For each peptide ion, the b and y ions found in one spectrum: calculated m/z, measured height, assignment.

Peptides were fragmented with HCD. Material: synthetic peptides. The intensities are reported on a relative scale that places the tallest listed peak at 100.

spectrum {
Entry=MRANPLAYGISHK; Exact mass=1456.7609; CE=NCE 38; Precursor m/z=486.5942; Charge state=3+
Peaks
147.113 <4>(y1)  237.118 <2>(b4++)  271.158 <1>(y5++)  284.172 <9>(y2)  285.644 <9>(b5++)
288.149 <1>(b2)  342.187 <1>(b6++)  352.690 <1>(y6++)  359.186 <1>(b3)  371.204 <12>(y3)
377.705 <1>(b7++)  473.229 <100>(b4)  484.288 <2>(y4)  541.309 <14>(y5)  570.282 <2>(b5)
683.366 <6>(b6)  704.373 <9>(y6)  754.403 <9>(b7)  775.410 <14>(y7)  888.494 <1>(y8)
974.488 <1>(b9)
}

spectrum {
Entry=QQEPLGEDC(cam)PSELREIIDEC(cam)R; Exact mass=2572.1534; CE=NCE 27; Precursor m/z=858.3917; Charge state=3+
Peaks
175.119 <3>(y1)  257.124 <11>(b2)  335.150 <3>(y2)  386.167 <13>(b3)  464.192 <7>(y3)
602.311 <3>(y9++)  758.875 <16>(y12++)  838.890 <32>(y13++)  896.404 <23>(y14++)  960.925 <15>(y15++)
989.436 <91>(y16++)  1045.978 <10>(y17++)  1094.504 <100>(y18++)  1159.025 <24>(y19++)
}

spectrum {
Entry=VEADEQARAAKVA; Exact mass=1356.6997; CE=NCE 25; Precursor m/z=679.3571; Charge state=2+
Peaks
189.123 <5>(y2)  229.118 <18>(b2)  300.155 <4>(b3)  317.218 <6>(y3)  388.255 <2>(y4)
415.182 <4>(b4)  459.293 <1>(y5)  472.270 <3>(y9++)  485.733 <3>(b9++)  521.252 <4>(b10++)
529.783 <3>(y10++)  544.225 <2>(b5)  565.302 <21>(y11++)  585.299 <33>(b11++)  615.394 <3>(y6)
629.823 <9>(y12++)  634.833 <100>(b12++)  672.284 <2>(b6)  686.431 <4>(y7)  743.321 <1>(b7)
814.489 <4>(y8)  899.422 <2>(b8)  943.532 <4>(y9)  970.459 <3>(b9)  1041.496 <21>(b10)
1058.559 <5>(y10)  1129.596 <9>(y11)  1169.591 <7>(b11)  1258.639 <1>(y12)
}

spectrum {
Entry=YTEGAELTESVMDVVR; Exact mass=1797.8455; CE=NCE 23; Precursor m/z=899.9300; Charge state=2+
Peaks
175.119 <10>(y1)  265.118 <11>(b2)  274.187 <7>(y2)  373.256 <7>(y3)  394.161 <5>(b3)
451.182 <5>(b4)  488.283 <14>(y4)  522.219 <15>(b5)  619.323 <25>(y5)  651.262 <22>(b6)
674.842 <1>(y12++)  703.353 <2>(y13++)  718.392 <14>(y6)  764.346 <25>(b7)  767.875 <33>(y14++)
805.424 <39>(y7)  818.398 <8>(y15++)  865.394 <10>(b8)  934.466 <45>(y8)  994.436 <10>(b9)
1035.514 <100>(y9)  1081.468 <4>(b10)  1148.598 <57>(y10)  1180.537 <3>(b11)  1277.641 <53>(y11)
1311.577 <3>(b12)  1348.678 <13>(y12)  1405.699 <31>(y13)  1426.604 <3>(b13)  1525.673 <3>(b14)
1534.742 <13>(y14)  1624.741 <4>(b15)  1635.789 <1>(y15)
}

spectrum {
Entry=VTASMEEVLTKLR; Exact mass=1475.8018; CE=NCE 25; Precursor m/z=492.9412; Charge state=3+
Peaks
175.119 <3>(y1)  201.123 <18>(b2)  259.176 <1>(y4++)  272.160 <1>(b3)  288.203 <1>(y2)
315.719 <1>(y5++)  359.193 <1>(b4)  365.253 <1>(y6++)  416.298 <2>(y3)  429.774 <2>(y7++)
494.295 <4>(y8++)  517.346 <5>(y4)  559.816 <8>(y9++)  603.332 <28>(y10++)  619.276 <1>(b6)
630.430 <6>(y5)  638.850 <100>(y11++)  689.374 <57>(y12++)  729.498 <3>(y6)  748.318 <1>(b7)
847.387 <1>(b8)  858.541 <4>(y7)  987.583 <3>(y8)  1118.624 <1>(y9)  1205.656 <1>(y10)
}

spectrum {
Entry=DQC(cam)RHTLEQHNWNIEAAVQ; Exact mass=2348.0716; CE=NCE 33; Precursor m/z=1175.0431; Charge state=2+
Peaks
147.076 <61>(y1)  244.093 <17>(b2)  246.145 <19>(y2)  560.225 <48>(b4)  584.762 <24>(b9++)
653.291 <51>(b10++)  697.283 <25>(b5)  710.313 <100>(b11++)  798.331 <19>(b6)  803.352 <33>(b12++)
860.374 <57>(b13++)  911.415 <23>(b7)  916.916 <12>(b14++)  981.437 <17>(b15++)  1040.458 <40>(b8)
1053.500 <16>(y17++)  1168.516 <31>(b9)
}

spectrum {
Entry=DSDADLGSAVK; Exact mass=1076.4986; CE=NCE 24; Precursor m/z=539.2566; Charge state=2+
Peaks
147.113 <57>(y1)  203.066 <71>(b2)  317.218 <8>(y3)  318.093 <62>(b3)  389.130 <31>(b4)
404.250 <8>(y4)  461.272 <74>(y5)  481.743 <13>(y10++)  504.157 <19>(b5)  574.356 <48>(y6)
617.241 <15>(b6)  689.383 <95>(y7)  760.420 <69>(y8)  875.447 <100>(y9)
}

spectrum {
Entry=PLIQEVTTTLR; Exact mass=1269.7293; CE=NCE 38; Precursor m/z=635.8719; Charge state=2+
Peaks
175.119 <26>(y1)  211.144 <100>(b2)  288.203 <3>(y2)  324.228 <12>(b3)  389.251 <4>(y3)
452.287 <5>(b4)  490.298 <7>(y4)  581.329 <2>(b5)  591.346 <22>(y5)  690.414 <31>(y6)
819.457 <43>(y7)  947.516 <64>(y8)  1060.600 <52>(y9)  1173.684 <14>(y10)
}

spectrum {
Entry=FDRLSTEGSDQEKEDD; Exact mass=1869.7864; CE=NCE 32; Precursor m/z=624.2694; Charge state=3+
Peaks
134.045 <89>(y1)  249.072 <48>(y2)  263.103 <7>(b2)  360.687 <8>(b6++)  419.204 <33>(b3)
425.209 <11>(b7++)  453.719 <12>(b8++)  497.235 <10>(b9++)  506.209 <64>(y4)  532.288 <35>(b4)
619.320 <59>(b5)  635.252 <65>(y5)  683.299 <10>(b12++)  720.367 <69>(b6)  763.310 <27>(y6)
811.868 <17>(b14++)  849.410 <100>(b7)  869.382 <39>(b15++)  878.337 <43>(y7)  906.432 <74>(b8)
993.464 <27>(b9)  1022.391 <45>(y9)  1108.491 <33>(b10)  1365.592 <11>(b12)
}

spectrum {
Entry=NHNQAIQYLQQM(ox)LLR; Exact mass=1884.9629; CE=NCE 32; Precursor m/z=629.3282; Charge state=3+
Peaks
175.119 <31>(y1)  247.609 <6>(b4++)  252.109 <15>(b2)  283.128 <23>(b5++)  288.203 <19>(y2)
338.694 <2>(y5++)  339.670 <14>(b6++)  366.152 <5>(b3)  401.287 <13>(y3)  402.723 <4>(y6++)
403.699 <15>(b7++)  459.266 <5>(y7++)  485.230 <18>(b8++)  494.211 <32>(b4)  540.797 <1>(y8++)
548.323 <19>(y4)  565.248 <100>(b5)  669.831 <2>(b11++)  676.381 <48>(y5)  678.332 <65>(b6)
743.349 <4>(b12++)  804.440 <84>(y6)  806.390 <83>(b7)  917.524 <34>(y7)  969.454 <41>(b8)
1080.587 <28>(y8)  1082.538 <10>(b9)  1208.646 <6>(y9)  1210.596 <4>(b10)
}

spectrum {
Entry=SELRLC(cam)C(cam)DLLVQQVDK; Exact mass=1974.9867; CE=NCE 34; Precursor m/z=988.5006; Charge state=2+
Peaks
147.113 <43>(y1)  262.140 <57>(y2)  361.208 <30>(y3)  517.723 <31>(b8++)  574.265 <28>(b9++)
617.325 <32>(y5)  880.463 <18>(y14++)  942.562 <19>(y8)  1034.439 <100>(b8)  1147.523 <52>(b9)
1359.676 <65>(b11)
}

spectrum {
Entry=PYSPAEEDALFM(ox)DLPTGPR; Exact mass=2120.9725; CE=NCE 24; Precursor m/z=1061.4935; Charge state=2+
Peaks
175.119 <7>(y1)  261.123 <30>(b2)  272.172 <6>(y2)  329.193 <9>(y3)  348.155 <64>(b3)
430.241 <4>(y4)  516.245 <10>(b5)  527.294 <100>(y5)  640.378 <46>(y6)  645.288 <18>(b6)
755.405 <19>(y7)  774.330 <15>(b7)  887.919 <91>(y16++)  889.357 <25>(b8)  902.440 <26>(y8)
931.435 <48>(y17++)  960.395 <15>(b9)  1049.508 <46>(y9)  1073.479 <18>(b10)  1162.593 <26>(y10)
1220.547 <7>(b11)  1233.630 <22>(y11)  1348.657 <23>(y12)  1477.699 <18>(y13)  1482.609 <15>(b13)
1595.693 <11>(b14)  1606.742 <8>(y14)  1677.779 <4>(y15)  1774.832 <17>(y16)  1861.864 <8>(y17)
}

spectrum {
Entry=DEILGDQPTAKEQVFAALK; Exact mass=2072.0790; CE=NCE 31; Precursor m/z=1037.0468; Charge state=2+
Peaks
147.113 <24>(y1)  245.077 <87>(b2)  260.197 <34>(y2)  331.234 <31>(y3)  358.161 <97>(b3)
402.271 <27>(y4)  471.245 <28>(b4)  528.266 <15>(b5)  549.340 <31>(y5)  643.293 <15>(b6)
648.408 <13>(y6)  651.874 <16>(y12++)  713.346 <7>(b13++)  715.904 <24>(y13++)  762.881 <14>(b14++)
771.352 <14>(b7)  801.928 <41>(y15++)  858.470 <53>(y16++)  905.509 <17>(y8)  915.012 <22>(y17++)
963.994 <6>(b18++)  979.533 <22>(y18++)  1033.604 <17>(y9)  1104.641 <13>(y10)  1205.689 <9>(y11)
1302.742 <100>(y12)  1430.800 <9>(y13)  1524.754 <10>(b14)  1602.849 <35>(y15)
}

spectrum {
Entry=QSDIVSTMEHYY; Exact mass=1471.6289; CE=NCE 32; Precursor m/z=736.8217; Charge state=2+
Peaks
182.081 <6>(y1)  216.098 <25>(b2)  331.125 <65>(b3)  345.145 <20>(y2)  444.209 <21>(b4)
482.203 <78>(y3)  611.246 <16>(y4)  646.285 <5>(b11++)  742.286 <17>(y5)  843.334 <16>(y6)
930.366 <100>(y7)  1029.435 <67>(y8)  1142.519 <10>(y9)  1257.546 <8>(y10)  1344.578 <7>(y11)
}